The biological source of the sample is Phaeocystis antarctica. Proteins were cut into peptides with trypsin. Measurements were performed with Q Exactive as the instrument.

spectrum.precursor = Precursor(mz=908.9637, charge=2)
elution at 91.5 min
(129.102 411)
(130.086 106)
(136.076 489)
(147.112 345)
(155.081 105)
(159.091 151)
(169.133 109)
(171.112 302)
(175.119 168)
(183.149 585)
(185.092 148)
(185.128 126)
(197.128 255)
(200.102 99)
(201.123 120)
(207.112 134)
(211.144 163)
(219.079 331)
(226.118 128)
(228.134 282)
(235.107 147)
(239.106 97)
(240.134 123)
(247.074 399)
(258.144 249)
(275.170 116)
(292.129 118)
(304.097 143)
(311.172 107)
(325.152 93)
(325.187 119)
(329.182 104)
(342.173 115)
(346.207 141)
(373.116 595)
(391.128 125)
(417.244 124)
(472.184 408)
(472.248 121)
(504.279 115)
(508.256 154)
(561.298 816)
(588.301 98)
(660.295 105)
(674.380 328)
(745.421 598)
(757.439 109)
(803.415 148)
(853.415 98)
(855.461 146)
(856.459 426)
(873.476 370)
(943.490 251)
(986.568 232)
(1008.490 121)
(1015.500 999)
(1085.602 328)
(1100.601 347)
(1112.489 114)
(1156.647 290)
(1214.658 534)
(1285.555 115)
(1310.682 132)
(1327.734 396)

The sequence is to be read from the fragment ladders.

Given a precursor m/z of 908.9637 and a charge of 2+, the neutral mass equals 1815.913 Da.

Series: y; read from: C-terminus; start: water plus a proton (19.018):
y1 147.112: +128.094 = K
y2 275.170: +128.058 = Q
y3 346.207: +71.037 = A
y4 417.244: +71.037 = A
y5 504.279: +87.035 = S
y6 561.298: +57.019 = G
y7 674.380: +113.082 = L/I
y8 745.421: +71.041 = A
y9 873.476: +128.055 = Q
y10 986.568: +113.092 = L/I
y11 1100.601: +114.033 = N
y12 1214.658: +114.057 = N
y13 1327.734: +113.076 = L/I
The whole peptide (MH+) lies 489.19 above the last y ion, matching an unresolved gap

From the N-terminus, the b series, with one proton (1.007) as its origin:
b2 247.074: +246.067 = a gap that fits D + M (order open)
b3 304.097: +57.023 = G
b4 391.128: +87.031 = S

Joining the ladders at b 391.128 and y 1327.734: 99.07 = V

Combined: <246.067>GSVLNNLQALGSAAQK. These steps give only the mass of each gap. Each L may be isoleucine.

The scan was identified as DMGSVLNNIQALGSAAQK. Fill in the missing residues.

DM weighs 246.067, for the gap of 246.067.
Its calculated mass is 1815.915 Da, and the precursor gives 1815.913.

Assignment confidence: 99%
Peak labels: 561.298 y6; 745.421 y8; 373.116 b4-18; 1214.658 y12; 856.459 y9-17; 129.102 y1-18; 472.184 b5-18; 247.074 b2; 1327.734 y13; 873.476 y9; 1100.601 y11; 147.112 y1; 219.079 a2; 674.380 y7; 171.112 int(LG); 228.134 int(LN); 258.144 y2-17; 986.568 y10; 855.461 y9-18; 304.097 b3; 346.207 y3; 185.128 int(AL); 391.128 b4; 417.244 y4; 275.170 y2; 504.279 y5; 130.086 y1-17; 329.182 y3-17; 200.102 int(QA)